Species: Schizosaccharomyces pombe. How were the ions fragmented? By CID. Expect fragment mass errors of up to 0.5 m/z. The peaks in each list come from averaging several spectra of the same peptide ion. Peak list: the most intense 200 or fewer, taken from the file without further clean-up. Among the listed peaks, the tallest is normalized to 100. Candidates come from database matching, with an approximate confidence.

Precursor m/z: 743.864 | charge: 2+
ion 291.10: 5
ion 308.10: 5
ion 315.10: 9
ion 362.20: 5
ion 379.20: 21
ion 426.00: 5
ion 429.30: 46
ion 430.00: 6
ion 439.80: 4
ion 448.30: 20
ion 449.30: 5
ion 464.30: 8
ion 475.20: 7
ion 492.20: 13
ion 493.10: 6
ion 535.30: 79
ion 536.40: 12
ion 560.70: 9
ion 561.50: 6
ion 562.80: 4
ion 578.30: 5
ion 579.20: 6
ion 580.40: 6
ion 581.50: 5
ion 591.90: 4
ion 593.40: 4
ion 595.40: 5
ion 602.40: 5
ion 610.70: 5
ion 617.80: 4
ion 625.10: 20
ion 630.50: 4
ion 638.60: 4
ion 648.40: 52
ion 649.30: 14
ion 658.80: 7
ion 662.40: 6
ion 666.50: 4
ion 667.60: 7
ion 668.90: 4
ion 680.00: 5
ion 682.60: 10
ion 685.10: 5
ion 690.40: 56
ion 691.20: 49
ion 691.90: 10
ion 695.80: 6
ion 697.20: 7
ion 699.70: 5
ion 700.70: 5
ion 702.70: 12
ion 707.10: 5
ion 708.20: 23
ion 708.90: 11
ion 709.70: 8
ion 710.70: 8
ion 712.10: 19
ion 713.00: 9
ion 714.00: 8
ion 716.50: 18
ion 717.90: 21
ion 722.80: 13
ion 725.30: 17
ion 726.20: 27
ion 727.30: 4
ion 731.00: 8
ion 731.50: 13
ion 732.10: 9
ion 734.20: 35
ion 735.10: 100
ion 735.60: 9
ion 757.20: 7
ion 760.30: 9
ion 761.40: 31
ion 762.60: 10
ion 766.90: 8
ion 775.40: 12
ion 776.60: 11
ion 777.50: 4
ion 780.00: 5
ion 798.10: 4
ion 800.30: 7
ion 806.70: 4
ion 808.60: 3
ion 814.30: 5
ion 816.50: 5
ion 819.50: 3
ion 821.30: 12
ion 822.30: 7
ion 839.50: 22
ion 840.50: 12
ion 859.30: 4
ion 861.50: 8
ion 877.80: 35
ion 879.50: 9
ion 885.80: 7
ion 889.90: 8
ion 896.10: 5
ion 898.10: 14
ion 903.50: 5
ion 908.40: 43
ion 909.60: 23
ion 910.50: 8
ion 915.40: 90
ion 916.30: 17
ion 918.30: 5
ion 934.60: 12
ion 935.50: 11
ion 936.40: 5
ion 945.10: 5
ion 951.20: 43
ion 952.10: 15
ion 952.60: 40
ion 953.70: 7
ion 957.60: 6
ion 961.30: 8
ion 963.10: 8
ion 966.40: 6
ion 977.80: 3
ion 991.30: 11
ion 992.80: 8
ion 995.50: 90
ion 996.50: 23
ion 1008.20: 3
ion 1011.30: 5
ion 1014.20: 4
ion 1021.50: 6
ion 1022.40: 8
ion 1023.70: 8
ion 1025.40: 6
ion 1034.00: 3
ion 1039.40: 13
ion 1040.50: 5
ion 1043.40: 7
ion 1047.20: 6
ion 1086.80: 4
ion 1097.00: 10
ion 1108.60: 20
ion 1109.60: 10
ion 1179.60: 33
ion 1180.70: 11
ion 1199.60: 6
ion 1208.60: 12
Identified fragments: parent-H2O++ at 735.10, y8 at 995.50, y4 at 535.30, y5 at 648.40, y7 at 908.40, b8 at 952.60, y10 at 1179.60, y6 at 761.40, b6 at 726.20, y8 isotope at 996.50, b6-H2O at 708.20, y7 isotope at 909.60, b7 at 839.50, b3 at 379.20, y9 at 1108.60, y3 at 448.30, y5 isotope at 649.30, b9 at 1039.40, b4 at 492.20, b7-H2O at 821.30, y4 isotope at 536.40, b8-H2O at 934.60, b7 isotope at 840.50, y10 isotope at 1180.70, y6 isotope at 762.60, y9 isotope at 1109.60, a4 at 464.30, b7-H2O isotope at 822.30, b8 isotope at 953.70, b5 at 579.20, b10 at 1199.60, b4 isotope at 493.10, b9-H2O at 1021.50, b2 at 308.10, b9 isotope at 1040.50, y3 isotope at 449.30, b6 isotope at 727.30
Potential peptides:
* C[Carbamidomethyl]M[Oxidation]ALSFIISC[Carbamidomethyl]IR | 99%
Mods: carbamidomethylation on C1, oxidation on M2 and carbamidomethylation on C10 | Chemical formula: C63H107N17O18S3 | Calculated monoisotopic mass: 1485.7142 Da | Explained intensity: 43% | Protein match: Probable importin subunit beta-4 (kap123, O60100) | Protein positions: 272-283 | Protein's organism: Schizosaccharomyces pombe